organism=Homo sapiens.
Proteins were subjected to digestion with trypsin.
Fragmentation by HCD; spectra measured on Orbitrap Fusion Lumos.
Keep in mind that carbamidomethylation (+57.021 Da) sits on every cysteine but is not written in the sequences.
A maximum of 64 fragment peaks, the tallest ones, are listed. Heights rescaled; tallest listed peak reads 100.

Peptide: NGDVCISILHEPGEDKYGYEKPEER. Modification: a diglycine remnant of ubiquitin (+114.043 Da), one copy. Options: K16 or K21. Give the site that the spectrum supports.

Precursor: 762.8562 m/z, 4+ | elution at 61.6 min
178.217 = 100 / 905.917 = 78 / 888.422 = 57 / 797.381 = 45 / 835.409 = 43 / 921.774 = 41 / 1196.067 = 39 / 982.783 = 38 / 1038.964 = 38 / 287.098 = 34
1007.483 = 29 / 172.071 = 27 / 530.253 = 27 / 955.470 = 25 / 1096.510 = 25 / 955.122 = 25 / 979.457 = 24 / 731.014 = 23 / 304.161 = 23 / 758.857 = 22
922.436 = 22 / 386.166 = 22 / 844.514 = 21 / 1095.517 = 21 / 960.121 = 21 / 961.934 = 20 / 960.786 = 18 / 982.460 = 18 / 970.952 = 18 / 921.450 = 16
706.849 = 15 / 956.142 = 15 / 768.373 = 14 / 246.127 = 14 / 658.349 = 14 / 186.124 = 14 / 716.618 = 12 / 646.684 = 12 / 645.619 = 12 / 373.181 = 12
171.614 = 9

site: K16 | peptide: NGDVCISILHEPGEDK[GG]YGYEKPEER. The observation of y(5)+ at 658.349 and y(8)+ at 1007.483 is consistent with K16 and inconsistent with K21.

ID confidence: 99%
Peak labels:
y(14)++ 905.917
y(21)+++ 888.422
y(19)+++ 797.381
y(16)++ 1038.964
b(3)+ 287.098
y(8)+ 1007.483
b(2)+ 172.071
y(4)+ 530.253
b(9)-NH3+ 955.470
y(2)+ 304.161
b(4)+ 386.166
y(17)++ 1095.517
y(15)-NH3++ 961.934
y(22)+++ 921.450
y(10)++ 706.849
y(18)+++ 768.373
y(5)+ 658.349